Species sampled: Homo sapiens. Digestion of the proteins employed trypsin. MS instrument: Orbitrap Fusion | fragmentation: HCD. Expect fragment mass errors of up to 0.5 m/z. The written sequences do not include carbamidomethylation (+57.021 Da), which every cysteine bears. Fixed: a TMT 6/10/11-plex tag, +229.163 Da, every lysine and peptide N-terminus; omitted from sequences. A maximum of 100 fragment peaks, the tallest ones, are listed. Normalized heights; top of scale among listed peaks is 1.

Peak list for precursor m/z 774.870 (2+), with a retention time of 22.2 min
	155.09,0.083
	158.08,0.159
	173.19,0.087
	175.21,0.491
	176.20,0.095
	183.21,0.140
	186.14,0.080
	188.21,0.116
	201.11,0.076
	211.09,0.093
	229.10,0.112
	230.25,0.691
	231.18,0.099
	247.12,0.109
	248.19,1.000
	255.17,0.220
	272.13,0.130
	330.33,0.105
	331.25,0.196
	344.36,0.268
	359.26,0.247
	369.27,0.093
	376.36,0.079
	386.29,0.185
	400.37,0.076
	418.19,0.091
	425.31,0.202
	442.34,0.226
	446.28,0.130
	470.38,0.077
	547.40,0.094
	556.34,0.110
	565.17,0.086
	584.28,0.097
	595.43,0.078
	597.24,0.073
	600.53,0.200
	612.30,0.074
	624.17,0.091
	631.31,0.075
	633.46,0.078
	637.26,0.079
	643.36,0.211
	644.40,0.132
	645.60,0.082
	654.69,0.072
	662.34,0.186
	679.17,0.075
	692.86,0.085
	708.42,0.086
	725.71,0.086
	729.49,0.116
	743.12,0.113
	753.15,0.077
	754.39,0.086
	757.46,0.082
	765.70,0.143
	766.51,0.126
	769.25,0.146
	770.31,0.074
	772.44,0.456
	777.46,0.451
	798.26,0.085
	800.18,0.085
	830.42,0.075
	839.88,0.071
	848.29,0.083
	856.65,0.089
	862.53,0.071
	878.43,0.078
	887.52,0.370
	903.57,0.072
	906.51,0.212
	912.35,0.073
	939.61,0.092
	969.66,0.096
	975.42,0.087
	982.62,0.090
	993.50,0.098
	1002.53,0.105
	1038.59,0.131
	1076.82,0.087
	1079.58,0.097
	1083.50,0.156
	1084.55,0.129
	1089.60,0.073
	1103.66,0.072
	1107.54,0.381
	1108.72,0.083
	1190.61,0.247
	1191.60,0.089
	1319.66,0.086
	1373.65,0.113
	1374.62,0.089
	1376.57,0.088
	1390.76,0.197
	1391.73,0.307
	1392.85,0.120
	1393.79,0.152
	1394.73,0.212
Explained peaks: 175.21 (y1); 442.34 (y4); 556.34 (y5); 643.36 (y6); 772.44 (y7); 887.52 (y8); 1002.53 (y9); 1103.66 (y10); 1190.61 (y11); 359.26 (b1); 446.28 (b2); 547.40 (b3); 662.34 (b4); 777.46 (b5); 906.51 (b6); 993.50 (b7); 1107.54 (b8); 425.31 (y4-NH3); 975.42 (b7-H2O); 1089.60 (b8-H2O); 331.25 (a1); 878.43 (a6); 1079.58 (a8); 1108.72 (b8+i); 1191.60 (y11+i)
Match: ESTDDESNPLGR - secure
Modified residues: only the fixed ones | Calculated monoisotopic mass: 1547.7266 Da | Share of listed intensity explained: 34% | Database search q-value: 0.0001 | From protein: E3 ubiquitin-protein ligase TRIP12 (TRIP12, Q14669) | Organism: Homo sapiens | Measured neutral mass: 1547.725 Da